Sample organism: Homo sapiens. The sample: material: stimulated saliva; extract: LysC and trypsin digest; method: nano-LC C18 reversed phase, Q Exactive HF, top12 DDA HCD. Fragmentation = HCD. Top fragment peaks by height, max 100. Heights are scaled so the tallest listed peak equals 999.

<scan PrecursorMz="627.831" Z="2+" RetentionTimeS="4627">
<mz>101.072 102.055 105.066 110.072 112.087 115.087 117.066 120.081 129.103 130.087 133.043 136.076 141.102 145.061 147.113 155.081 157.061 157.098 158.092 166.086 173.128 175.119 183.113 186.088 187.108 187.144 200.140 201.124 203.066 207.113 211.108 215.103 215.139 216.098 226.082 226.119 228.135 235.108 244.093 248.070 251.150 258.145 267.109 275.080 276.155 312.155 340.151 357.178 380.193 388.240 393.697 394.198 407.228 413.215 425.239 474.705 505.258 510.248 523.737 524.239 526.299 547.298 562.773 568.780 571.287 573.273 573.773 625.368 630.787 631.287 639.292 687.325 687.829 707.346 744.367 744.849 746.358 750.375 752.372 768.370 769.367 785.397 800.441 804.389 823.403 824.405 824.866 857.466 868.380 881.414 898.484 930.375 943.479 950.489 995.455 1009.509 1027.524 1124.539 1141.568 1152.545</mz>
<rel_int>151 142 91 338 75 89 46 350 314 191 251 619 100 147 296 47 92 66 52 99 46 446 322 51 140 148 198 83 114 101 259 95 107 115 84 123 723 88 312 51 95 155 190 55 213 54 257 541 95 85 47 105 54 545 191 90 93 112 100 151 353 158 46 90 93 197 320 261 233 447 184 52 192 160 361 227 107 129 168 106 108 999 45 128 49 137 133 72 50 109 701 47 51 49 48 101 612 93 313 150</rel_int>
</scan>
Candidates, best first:
1) LNQ[Deamidated]LC[Carbamidomethyl]VLHEK 99%
Modified residues: deamidation on Q3 and carbamidomethylation on C5
Matched intensity: 50%
From protein: Albumin (ALB, P02768)
Precursor neutral mass: 1253.647 Da
Peak annotations: {"y1": 147.113, "y2": 276.155, "y3": 413.215, "y4": 526.299, "y5": 625.368, "y6": 785.397, "y7": 898.484, "y8": 1027.524, "y9": 1141.568, "y9^2+": 571.287, "b2": 228.135, "b3": 357.178, "y1-H2O": 129.103, "y1-NH3": 130.087, "y2-H2O": 258.145, "y6-NH3": 768.370, "y8-H2O": 1009.509, "y8-H2O^2+": 505.258, "y9-NH3": 1124.539, "y9-NH3^2+": 562.773, "b2-NH3": 211.108, "b3-NH3": 340.151, "a2": 200.140, "int. NQ[Deamidated]-CO": 216.098, "int. NQ[Deamidated]": 244.093, "int. LH": 251.150, "int. HE": 267.109, "int. LHE": 380.193, "int. C[Carbamidomethyl]VLH": 510.248, "immonium E": 102.055, "immonium H": 110.072, "immonium C(cam)": 133.043}